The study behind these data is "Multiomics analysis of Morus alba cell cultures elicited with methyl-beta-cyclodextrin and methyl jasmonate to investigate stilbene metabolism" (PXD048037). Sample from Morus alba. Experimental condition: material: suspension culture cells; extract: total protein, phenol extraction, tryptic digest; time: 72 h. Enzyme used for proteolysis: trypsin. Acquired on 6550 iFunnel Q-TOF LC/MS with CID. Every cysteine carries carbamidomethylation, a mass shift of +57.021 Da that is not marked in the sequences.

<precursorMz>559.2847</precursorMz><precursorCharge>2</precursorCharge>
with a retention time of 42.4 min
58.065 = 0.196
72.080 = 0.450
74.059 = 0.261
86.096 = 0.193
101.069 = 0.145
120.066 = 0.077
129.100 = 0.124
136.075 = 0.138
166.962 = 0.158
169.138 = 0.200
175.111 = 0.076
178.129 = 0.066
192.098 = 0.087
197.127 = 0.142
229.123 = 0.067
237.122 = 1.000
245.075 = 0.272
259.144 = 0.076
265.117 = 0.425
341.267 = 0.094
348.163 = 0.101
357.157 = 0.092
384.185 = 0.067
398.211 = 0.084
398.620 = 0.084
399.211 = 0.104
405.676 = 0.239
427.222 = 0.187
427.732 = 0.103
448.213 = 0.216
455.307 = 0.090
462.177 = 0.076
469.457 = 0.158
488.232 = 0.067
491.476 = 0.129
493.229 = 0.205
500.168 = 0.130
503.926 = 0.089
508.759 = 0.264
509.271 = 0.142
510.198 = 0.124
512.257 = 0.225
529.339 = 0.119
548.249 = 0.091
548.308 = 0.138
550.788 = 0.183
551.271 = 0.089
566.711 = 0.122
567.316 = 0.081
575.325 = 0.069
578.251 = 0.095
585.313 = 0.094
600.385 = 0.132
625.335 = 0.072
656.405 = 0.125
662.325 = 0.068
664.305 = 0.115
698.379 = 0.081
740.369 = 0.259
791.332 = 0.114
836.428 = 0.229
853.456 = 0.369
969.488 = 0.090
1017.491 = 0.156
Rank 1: TYLDLNHNK, probability 0.99
Elemental formula: C49H76N14O16
Theoretical neutral mass: 1116.5564 Da
Bond coverage: 6 of 8
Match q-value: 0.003
Neutral mass: 1116.555 Da
Cleavage: one end was not made by the enzyme
Ion assignments:
  237.122 a2
  265.117 b2
  853.456 y7
  508.759 y8^2+
  74.059 a1
  740.369 y6
  836.428 y7-NH3
  512.257 y4
  493.229 b4
  86.096 immonium L/I
  427.222 y7^2+
  136.075 immonium Y
  129.100 y1-H2O
  398.211 y3
  625.335 y5